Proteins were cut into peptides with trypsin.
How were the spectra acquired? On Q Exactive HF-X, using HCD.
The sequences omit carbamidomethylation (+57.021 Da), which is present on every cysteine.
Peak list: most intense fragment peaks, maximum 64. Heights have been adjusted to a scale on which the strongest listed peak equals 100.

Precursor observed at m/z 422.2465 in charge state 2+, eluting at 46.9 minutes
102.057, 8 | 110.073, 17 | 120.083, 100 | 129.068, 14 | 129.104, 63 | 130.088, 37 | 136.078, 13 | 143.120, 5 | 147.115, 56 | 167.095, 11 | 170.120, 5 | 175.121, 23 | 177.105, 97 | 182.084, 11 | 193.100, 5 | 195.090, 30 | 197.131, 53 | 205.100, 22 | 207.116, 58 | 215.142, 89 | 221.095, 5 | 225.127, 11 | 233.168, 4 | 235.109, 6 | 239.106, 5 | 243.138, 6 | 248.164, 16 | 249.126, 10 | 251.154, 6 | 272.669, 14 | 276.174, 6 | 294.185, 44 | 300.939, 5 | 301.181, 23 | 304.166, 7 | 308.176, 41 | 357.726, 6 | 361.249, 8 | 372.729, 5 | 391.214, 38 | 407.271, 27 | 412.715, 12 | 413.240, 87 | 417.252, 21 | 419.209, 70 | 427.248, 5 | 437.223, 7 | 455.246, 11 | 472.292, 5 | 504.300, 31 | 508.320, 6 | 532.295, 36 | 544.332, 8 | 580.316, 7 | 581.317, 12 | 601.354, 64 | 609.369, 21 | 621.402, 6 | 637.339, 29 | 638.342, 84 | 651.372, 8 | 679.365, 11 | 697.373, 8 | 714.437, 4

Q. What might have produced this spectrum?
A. EIGHIFK
Assignment confidence: 0.99

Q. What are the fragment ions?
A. [(102.06, "a1"), (110.07, "imm H"), (120.08, "imm F"), (129.10, "y1-18"), (130.09, "y1-17"), (147.12, "y1"), (167.10, "int GH-28"), (195.09, "int GH"), (215.14, "a2"), (225.13, "b2-18"), (243.14, "b2"), (251.15, "int HI"), (272.67, "y4^2+"), (276.17, "y2-18"), (294.19, "y2"), (301.18, "y5^2+"), (308.18, "int IGH"), (357.73, "y6^2+"), (407.27, "y3"), (413.24, "prec-18^2+"), (419.21, "b4-18"), (437.22, "b4"), (455.25, "int GHIF"), (532.30, "b5-18"), (544.33, "y4"), (601.35, "y5"), (679.37, "b6-18"), (697.37, "b6"), (714.44, "y6")]

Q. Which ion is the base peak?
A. The peak at m/z 120.083 belongs to imm F, i.e. the immonium ion of phenylalanine.

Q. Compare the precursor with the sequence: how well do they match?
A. Calc. m/z 422.2398, error +15.9 ppm.

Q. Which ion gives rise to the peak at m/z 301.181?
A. m/z 301.181 is identified as y5^2+, representing the last 5 residues (GHIFK), charge 2+.